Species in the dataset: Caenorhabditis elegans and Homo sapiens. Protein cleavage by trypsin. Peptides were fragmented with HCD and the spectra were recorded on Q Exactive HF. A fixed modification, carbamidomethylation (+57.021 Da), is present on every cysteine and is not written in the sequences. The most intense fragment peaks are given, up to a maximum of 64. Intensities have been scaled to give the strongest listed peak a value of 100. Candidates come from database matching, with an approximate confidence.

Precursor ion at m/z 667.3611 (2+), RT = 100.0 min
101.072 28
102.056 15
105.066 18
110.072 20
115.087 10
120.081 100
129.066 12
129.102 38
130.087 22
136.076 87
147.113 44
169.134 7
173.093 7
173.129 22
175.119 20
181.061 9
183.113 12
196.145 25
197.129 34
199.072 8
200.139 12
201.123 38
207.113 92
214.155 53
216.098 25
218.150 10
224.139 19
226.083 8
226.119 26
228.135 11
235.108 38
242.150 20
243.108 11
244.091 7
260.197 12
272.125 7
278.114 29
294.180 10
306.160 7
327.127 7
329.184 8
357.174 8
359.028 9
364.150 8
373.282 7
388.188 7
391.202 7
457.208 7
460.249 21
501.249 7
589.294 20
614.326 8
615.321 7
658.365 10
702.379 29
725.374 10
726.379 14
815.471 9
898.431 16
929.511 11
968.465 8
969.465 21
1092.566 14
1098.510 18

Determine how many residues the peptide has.
It contains 11 residues.

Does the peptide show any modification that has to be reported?
Negative.

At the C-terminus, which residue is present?
Lysine, K.

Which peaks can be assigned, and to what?
101.072 = a1 | 102.056 = imm. E | 129.102 = y1-H2O | 130.087 = y1-NH3 | 136.076 = imm. Y | 147.113 = y1 | 200.139 = y2-H2O | 201.123 = y2-NH3 | 214.155 = a2 | 218.150 = y2 | 224.139 = b2-H2O | 242.150 = b2 | 329.184 = y3-NH3 | 388.188 = b3-NH3 | 460.249 = y4 | 501.249 = b4-H2O | 589.294 = y5 | 614.326 = b5-H2O | 702.379 = y6 | 929.511 = y8 | 1092.566 = y9

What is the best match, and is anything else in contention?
{"QLYNILENQAK": "99%"}

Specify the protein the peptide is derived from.
PLD phosphodiesterase domain-containing protein (CELE_E04F6.4, Q19056, Caenorhabditis elegans), residues 256 to 266.

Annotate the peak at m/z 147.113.
m/z 147.113 is assigned as y1, that is, the last residue (K), charge 1+.

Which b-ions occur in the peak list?
b2.

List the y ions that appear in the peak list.
y1, y2, y4, y5, y6, y8 and y9.